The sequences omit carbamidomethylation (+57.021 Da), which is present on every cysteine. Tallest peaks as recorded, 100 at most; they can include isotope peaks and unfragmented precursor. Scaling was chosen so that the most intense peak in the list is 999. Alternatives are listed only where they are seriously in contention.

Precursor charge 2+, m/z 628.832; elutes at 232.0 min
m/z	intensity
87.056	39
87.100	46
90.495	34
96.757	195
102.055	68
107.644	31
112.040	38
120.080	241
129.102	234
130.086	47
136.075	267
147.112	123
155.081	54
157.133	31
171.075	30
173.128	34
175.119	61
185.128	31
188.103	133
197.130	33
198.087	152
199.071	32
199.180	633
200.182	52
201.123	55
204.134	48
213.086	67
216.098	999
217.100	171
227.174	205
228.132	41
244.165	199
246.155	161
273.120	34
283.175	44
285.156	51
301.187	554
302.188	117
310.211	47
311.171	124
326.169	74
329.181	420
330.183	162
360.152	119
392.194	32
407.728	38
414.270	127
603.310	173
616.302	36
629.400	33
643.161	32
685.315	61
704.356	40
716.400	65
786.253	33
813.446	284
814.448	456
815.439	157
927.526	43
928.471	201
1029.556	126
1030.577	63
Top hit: NTLPDIPFDPK
Chance of being right: 95%
Other contenders: none
Mods: none
Matched intensity: 54%
Bond coverage: 6 of 10
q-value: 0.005
From protein: RNA polymerase II-associated factor 1 homolog (TRIADDRAFT_33941, B3SDF8)
Neutral mass: 1255.649 Da
Order not shown by the fragments: N1-T2, P4-D5, P7-D9
Fragment matches: 147.112 is y1, 244.165 is y2, 603.310 is y5, 716.400 is y6, 928.471 is y8, 216.098 is b2, 329.181 is b3, 129.102 is y1-H2O, 130.086 is y1-NH3, 198.087 is b2-H2O, 199.071 is b2-NH3, 311.171 is b3-H2O, 87.056 is a1, 188.103 is a2, 301.187 is a3, 213.086 is internal PD, 326.169 is internal LPD, 360.152 is internal PFD, 685.315 is internal PDIPFD, 120.080 is imm. F, 217.100 is b2 13C, 302.188 is a3 13C, 330.183 is b3 13C

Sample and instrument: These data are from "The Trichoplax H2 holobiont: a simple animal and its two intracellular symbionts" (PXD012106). organism=Trichoplax sp. H2. Experimental condition: material: whole animals. Proteins were subjected to digestion with trypsin. The peptide ions were fragmented by HCD; the mass spectrometer was Q Exactive.